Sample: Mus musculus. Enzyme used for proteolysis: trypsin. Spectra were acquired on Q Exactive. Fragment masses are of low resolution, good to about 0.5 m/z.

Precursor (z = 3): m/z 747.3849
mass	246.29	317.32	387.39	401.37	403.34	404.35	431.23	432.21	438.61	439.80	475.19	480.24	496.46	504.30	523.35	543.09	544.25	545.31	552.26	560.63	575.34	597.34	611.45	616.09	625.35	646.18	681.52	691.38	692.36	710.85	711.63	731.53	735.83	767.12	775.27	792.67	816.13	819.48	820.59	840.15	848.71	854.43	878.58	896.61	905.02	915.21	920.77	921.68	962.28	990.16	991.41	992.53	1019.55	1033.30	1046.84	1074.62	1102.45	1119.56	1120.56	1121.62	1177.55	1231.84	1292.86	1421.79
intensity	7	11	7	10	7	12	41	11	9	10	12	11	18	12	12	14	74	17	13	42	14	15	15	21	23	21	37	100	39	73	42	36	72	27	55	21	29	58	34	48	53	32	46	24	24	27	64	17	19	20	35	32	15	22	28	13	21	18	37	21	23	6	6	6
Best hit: FSDNTMPAQEKIFAVLC[+57.0215]LR [70%] or another sequence or form [30%]
What each peak is: 878.58 -> y7; 560.63 -> y9(2+); 731.53 -> y6; 991.41 -> y8; 625.35 -> b11(2+) or y10(2+); 1119.56 -> y9; 439.80 -> y7(2+); 1231.84 -> y10-NH3